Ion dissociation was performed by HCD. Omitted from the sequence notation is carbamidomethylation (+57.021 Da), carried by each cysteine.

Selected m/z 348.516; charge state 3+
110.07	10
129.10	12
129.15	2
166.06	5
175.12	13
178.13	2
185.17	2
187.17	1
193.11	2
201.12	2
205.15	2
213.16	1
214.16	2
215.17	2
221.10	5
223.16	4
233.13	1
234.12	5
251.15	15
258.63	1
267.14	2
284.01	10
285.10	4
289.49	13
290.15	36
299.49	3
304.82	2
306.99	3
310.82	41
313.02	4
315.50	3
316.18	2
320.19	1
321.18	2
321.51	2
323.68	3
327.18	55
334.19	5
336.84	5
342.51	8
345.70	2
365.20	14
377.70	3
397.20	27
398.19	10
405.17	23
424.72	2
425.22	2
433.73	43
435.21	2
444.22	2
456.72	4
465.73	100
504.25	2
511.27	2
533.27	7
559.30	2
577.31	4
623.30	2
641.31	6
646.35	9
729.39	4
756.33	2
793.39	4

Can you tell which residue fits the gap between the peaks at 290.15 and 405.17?
The difference is 115.02, which corresponds to aspartate (D), residue mass 115.03.

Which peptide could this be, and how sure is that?
LHM[Oxidation]LKDDR
Probability correct: 0.99

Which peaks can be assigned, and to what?
imm(H) at 110.07, y1 at 175.12, a2 at 223.16, b2 at 251.15, y4-NH3(2+) at 258.63, y4(2+) at 267.14, HM[Oxidation] internal at 285.10, y2 at 290.15, y7(3+) at 310.82, b5(2+) at 320.19, y5(2+) at 323.68, precursor-CH4SO(3+) at 327.18, b3-CH4SO at 334.19, precursor-H2O(3+) at 342.51, y6-CH4SO(2+) at 365.20, b6(2+) at 377.70, y6(2+) at 397.20, b3 at 398.19, y3 at 405.17, y7-CH4SO(2+) at 433.73, b7(2+) at 435.21, y7-H2O(2+) at 456.72, y7(2+) at 465.73, M[Oxidation]LKD internal at 504.25, b4 at 511.27, y4 at 533.27, y5 at 646.35, y6-CH4SO at 729.39, y6 at 793.39